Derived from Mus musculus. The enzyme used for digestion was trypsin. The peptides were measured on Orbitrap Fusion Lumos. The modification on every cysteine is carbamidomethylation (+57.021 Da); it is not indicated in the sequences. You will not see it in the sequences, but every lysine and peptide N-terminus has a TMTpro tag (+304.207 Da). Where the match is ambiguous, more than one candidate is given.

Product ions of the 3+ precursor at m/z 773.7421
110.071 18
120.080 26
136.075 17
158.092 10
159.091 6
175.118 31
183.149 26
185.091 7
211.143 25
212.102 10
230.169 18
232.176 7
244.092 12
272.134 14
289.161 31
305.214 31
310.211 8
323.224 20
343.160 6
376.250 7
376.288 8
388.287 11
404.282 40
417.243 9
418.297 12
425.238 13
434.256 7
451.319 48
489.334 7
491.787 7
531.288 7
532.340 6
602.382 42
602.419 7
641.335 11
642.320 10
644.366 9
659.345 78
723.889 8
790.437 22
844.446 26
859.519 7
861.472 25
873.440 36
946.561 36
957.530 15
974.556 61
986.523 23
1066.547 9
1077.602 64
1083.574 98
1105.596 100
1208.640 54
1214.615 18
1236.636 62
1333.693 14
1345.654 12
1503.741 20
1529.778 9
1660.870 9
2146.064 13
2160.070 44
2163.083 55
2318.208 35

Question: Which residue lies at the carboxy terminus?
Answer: That is arginine (R).

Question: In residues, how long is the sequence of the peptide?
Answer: A total of 17 residues.

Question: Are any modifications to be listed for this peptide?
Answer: No, there is none to report.

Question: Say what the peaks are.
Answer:
ion	m/z
y1-NH3	158.092
y1	175.118
PL-CO internal	183.149
PL internal	211.143
DQ internal	244.092
y2-NH3	272.134
y2	289.161
cleaved tag	305.214
PLV internal	310.211
VDQ internal	343.160
PLVD internal	425.238
b1	434.256
y4	531.288
y5-H2O	641.335
y5-NH3	642.320
b3-NH3	644.366
y5	659.345
b10^2	723.889
b4	790.437
b5-NH3	844.446
b5	861.472
y7	873.440
a6	946.561
b6-NH3	957.530
b6	974.556
y8	986.523
y9-NH3	1066.547
a7	1077.602
y9	1083.574
b7	1105.596
a8	1208.640
y10	1214.615
b8	1236.636
b9	1333.693
y11	1345.654
y13	1529.778
b12	1660.870

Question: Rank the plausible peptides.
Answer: ERAEALMMPLVDQLENR, probability 99%

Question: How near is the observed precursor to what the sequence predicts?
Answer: The calculated value is m/z 773.7422, and the resulting error is -0.1 ppm.

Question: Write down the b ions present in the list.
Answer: b1, b4, b5, b6, b7, b8, b9, b10 and b12.

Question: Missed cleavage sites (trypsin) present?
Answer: It contains 1, located after R2.

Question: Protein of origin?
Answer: HEAT repeat-containing protein 1 (Heatr1, G3X9B1), residues 2013 to 2029.